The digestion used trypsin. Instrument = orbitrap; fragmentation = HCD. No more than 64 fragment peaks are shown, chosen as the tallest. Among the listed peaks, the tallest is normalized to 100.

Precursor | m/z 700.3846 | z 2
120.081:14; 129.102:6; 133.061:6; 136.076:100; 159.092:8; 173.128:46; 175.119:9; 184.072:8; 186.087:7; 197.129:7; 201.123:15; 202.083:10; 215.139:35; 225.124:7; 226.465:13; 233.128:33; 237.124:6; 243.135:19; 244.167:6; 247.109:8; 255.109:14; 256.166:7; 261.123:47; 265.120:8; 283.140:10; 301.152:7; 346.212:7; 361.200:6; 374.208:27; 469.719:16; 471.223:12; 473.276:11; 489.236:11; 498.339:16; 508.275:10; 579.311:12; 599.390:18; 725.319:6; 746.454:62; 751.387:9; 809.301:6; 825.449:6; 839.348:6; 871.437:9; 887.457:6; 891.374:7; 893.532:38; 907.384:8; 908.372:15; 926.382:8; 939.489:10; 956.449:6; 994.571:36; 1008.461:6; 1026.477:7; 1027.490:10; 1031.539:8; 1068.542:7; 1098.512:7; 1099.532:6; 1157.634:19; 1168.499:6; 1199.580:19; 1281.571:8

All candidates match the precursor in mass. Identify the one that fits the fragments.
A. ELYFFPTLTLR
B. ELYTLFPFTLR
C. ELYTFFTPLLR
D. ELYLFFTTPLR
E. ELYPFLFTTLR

Option: C; peptide: ELYTFFTPLLR. b and y ions matched in the spectrum: 5 for A, 6 for B, 9 for C, 5 for D and 5 for E.

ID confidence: 99%
Interpreted peaks:
175.12: y(1)
498.34: y(4)
599.39: y(5)
746.45: y(6)
893.53: y(7)
994.57: y(8)
1157.63: y(9)
579.31: y(9)++
243.14: b(2)
225.12: b(2)-H2O
489.24: b(4)-H2O
215.14: a(2)
237.12: int(YT-CO)
247.11: int(YT-H2O)
265.12: int(YT)
120.08: immonium F
136.08: immonium Y
Likely co-fragmented peptide: TVMENFVAFVDK, 2+, precursor 700.35. Ions: b(2) 201.12, y(4) 508.28, y(7) 825.45, y(8) 939.49, y(9) 1068.54, y(10) 1199.58